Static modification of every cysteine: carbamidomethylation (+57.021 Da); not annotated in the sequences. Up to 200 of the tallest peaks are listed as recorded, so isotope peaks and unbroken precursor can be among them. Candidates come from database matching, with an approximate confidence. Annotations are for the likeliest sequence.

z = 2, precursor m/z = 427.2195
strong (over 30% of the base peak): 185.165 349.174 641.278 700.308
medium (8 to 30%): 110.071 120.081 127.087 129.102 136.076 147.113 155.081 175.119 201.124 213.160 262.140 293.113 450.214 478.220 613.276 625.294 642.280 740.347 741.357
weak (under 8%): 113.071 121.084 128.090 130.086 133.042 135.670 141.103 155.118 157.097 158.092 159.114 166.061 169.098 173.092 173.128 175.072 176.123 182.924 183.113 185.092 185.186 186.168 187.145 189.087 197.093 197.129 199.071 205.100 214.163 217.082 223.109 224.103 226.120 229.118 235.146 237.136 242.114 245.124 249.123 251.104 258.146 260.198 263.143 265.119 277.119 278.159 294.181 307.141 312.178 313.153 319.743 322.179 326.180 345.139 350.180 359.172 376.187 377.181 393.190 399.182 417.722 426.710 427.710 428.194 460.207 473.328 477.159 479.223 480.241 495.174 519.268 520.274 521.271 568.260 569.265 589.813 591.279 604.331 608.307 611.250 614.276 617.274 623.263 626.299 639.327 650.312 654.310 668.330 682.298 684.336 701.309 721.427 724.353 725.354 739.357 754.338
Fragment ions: 147.113 [y1 +K] | 262.140 [y2 +D] | 349.174 [y3 +S] | 478.220 [y4 +E] | 641.278 [y5 +Y] | 740.347 [y6 +V] | 213.160 [b2 +LV] | 129.102 [y1-H2O] | 130.086 [y1-NH3] | 460.207 [y4-H2O] | 623.263 [y5-H2O] | 185.165 [a2] | 189.087 [ES-CO internal] | 199.071 [ES-H2O internal] | 217.082 [ES internal] | 265.119 [YE-CO internal] | 293.113 [YE internal] | 495.174 [YESD internal] | 136.076 [Y immonium] | 186.168 [a2+i] | 214.163 [b2+i] | 263.143 [y2+i] | 350.180 [y3+i] | 479.223 [y4+i] | 642.280 [y5+i] | 741.357 [y6+i]
Top candidate: LVYESDK - secure, 99%
Chemical formula: C38H60N8O14
Monoisotopic mass: 852.4229 Da
Error: +1.8 ppm
Bond coverage: 6 of 6
Source protein: Reticulocalbin-1 (Rcn1, Q05186)
Residues: 282-288
Protein's organism: Mus musculus
Termini: one end was not made by the enzyme

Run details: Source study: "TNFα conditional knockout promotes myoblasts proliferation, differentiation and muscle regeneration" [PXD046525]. The origin of the sample is Mus musculus. Experimental condition: material: primary myoblasts; genotype: floxed control (Tnf flox); time: 2 days differentiation; extract: cytoplasmic protein fraction. Protease for the digest: trypsin. Acquisition: HCD on Orbitrap Exploris 480.